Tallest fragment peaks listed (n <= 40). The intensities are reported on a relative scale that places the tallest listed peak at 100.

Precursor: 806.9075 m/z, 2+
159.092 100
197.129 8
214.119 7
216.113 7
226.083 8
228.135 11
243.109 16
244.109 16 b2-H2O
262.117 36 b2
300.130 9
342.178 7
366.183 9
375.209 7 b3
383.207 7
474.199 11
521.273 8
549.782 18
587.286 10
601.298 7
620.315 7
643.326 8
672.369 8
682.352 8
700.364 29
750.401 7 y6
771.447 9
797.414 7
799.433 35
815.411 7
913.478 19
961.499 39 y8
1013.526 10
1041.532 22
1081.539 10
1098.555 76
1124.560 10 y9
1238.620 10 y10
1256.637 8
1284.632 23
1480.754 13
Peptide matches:
- FNLNYPNFDIIDK, fairly confident, 90%
Modifications: none | Chemical formula: C76H109N17O22 | Calculated mass: 1611.7933 Da | Precursor error: +4.4 ppm | Intensity explained: 19% | Backbone bonds with an ion: 5 of 12 | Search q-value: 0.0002 | Order not shown by the fragments: F1-N2, P6-N7, F8-K13

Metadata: Biotin labelling (50 µM); streptavidin bead enrichment; SP3 tryptic digestion; nanoLC on HSS-T3 C18 with a 40-min gradient; Orbitrap Exploris 480 positive-mode DDA Top10; label-free quantification in MaxQuant; three technical replicates. The enzyme used for digestion was trypsin. Fragmentation: HCD.